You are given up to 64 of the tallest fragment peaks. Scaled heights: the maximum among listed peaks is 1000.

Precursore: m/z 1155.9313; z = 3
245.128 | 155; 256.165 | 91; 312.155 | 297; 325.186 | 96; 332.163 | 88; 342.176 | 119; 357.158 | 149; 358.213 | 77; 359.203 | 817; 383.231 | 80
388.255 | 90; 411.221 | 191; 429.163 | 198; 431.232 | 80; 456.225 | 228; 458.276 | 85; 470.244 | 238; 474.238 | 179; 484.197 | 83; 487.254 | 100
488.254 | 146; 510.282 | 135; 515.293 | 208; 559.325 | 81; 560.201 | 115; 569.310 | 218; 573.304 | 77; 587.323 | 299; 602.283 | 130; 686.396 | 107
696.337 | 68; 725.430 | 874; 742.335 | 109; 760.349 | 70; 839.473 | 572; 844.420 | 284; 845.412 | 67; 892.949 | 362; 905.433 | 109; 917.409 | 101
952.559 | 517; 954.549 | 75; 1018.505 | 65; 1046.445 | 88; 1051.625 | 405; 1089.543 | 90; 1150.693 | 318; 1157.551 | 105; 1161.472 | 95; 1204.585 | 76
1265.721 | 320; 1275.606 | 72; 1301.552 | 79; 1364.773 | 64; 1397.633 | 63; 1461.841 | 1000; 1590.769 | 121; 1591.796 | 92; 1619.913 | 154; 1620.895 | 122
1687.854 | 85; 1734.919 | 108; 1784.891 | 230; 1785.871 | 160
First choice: GVVSMIVPSEDMPFLEDGTPVDVVLNPLGVPSR (99%)
Modified residues: none
Calculated monoisotopic mass: 3464.7571 Da
Precursor mass error: +4.3 ppm
Intensity explained: 67%
Bonds covered: 15 of 32
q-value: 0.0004
Measured neutral mass: 3464.772 Da
Order not fixed by the main ion series: G1-V3, S4-M5, P8-D17, G18-T19, P20-V21, P27-L28, P31-R33
Fragment ions:
245.128 | 155 int PF; 256.165 | 91 b3; 312.155 | 297 int PVD; 325.186 | 96 b4-H2O; 332.163 | 88 int SMI; 342.176 | 119 y3-NH3; 357.158 | 149 ?; 358.213 | 77 int PFL; 359.203 | 817 y3; 383.231 | 80 ?
388.255 | 90 ?; 411.221 | 191 int PVDV; 429.163 | 198 int PSED; 431.232 | 80 int VSMI; 456.225 | 228 b5-H2O; 458.276 | 85 y4; 470.244 | 238 ?; 474.238 | 179 b5; 484.197 | 83 ?; 487.254 | 100 int PFLE
488.254 | 146 ?; 510.282 | 135 ?; 515.293 | 208 y5; 559.325 | 81 a6; 560.201 | 115 int PSEDM; 569.310 | 218 b6-H2O; 573.304 | 77 ?; 587.323 | 299 b6; 602.283 | 130 int PFLED; 686.396 | 107 b7
696.337 | 68 ?; 725.430 | 874 y7; 742.335 | 109 ?; 760.349 | 70 ?; 839.473 | 572 y8; 844.420 | 284 ?; 845.412 | 67 ?; 892.949 | 362 ?; 905.433 | 109 ?; 917.409 | 101 ?
952.559 | 517 y9; 954.549 | 75 ?; 1018.505 | 65 ?; 1046.445 | 88 ?; 1051.625 | 405 y10; 1089.543 | 90 ?; 1150.693 | 318 y11; 1157.551 | 105 ?; 1161.472 | 95 ?; 1204.585 | 76 ?
1265.721 | 320 y12; 1275.606 | 72 ?; 1301.552 | 79 ?; 1364.773 | 64 ?; 1397.633 | 63 ?; 1461.841 | 1000 y14; 1590.769 | 121 ?; 1591.796 | 92 ?; 1619.913 | 154 y16; 1620.895 | 122 ?
1687.854 | 85 ?; 1734.919 | 108 ?; 1784.891 | 230 ?; 1785.871 | 160 ?

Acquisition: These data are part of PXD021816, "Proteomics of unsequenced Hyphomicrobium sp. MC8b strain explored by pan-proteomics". organism=Hyphomicrobium sp. MC8b. Conditions of this sample: strain: MC8b; material: cells; medium: mineral minimal medium; time: exponential phase; genome: PRJEB40967. Digested with trypsin. For these measurements the instrument was Q Exactive HF.